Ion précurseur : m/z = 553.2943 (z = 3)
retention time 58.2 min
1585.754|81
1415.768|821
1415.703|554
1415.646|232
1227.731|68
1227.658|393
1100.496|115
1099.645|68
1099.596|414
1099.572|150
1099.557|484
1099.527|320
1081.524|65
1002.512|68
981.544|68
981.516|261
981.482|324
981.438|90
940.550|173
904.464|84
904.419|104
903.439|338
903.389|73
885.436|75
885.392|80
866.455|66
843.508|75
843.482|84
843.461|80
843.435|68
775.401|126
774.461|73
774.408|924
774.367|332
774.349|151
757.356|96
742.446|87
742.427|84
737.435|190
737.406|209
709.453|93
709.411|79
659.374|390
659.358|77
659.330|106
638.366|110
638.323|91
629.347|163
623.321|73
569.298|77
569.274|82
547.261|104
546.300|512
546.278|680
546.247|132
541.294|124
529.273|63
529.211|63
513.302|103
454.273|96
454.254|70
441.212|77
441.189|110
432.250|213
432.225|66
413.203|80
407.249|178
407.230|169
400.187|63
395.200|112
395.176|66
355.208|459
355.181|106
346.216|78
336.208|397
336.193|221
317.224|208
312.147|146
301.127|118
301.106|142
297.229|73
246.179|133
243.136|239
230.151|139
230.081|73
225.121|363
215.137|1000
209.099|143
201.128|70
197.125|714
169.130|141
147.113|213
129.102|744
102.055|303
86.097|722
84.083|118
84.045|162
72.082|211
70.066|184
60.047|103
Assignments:
a2 215.137
y7 774.408
y13 1415.768
y1-H2O 129.102
immonium L/I 86.097
int(PV) 197.125
y5 546.278
y10 1099.557
y11 1227.658
y6 659.374
b2-H2O 225.121
y8 903.439
b9-H2O 981.482
a1 102.055
b2 243.136
y1 147.113
y4 432.250
immonium V 72.082
b7-H2O 737.406
y3 317.224
immonium P 70.066
immonium E-H2O 84.045
b3-H2O 312.147
int(PV-CO) 169.130
int(TK) 230.151
y2 246.179
y7 iso1 775.401
b5-H2O 541.294
immonium K-NH3 84.083
b6-H2O 638.366
immonium S 60.047
int(KPVE) 454.273
y7-NH3 757.356
b4-H2O 413.203
y8-H2O 885.436
int(ND) 230.081
y9 1002.512
b8-H2O 866.455
y10-H2O 1081.524
int(NDAV) 400.187
y5-NH3 529.273
Putative IDs:
- ELSTKPVEDINDAVK (99%)
Modified residues: none; Formula: C71H120N18O27; Calculated monoisotopic mass: 1656.8570 Da; Precursor mass error: +2.4 ppm; Explained intensity: 58%; Backbone bonds with an ion: 12 of 14; Source protein: SSU ribosomal protein S1P (Lreu_0763, A5VJK3); Position in protein: 57-71; Residues whose order the peaks leave open: E1-L2, S3-T4

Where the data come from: Experimental condition: organism: Lactobacillus reuteri; strain: ATCC 23272; material: cell pellet; time: 60 h growth; medium: MRS broth, anaerobic. The proteins had been digested by trypsin. Note that the instrument was TripleTOF 5600.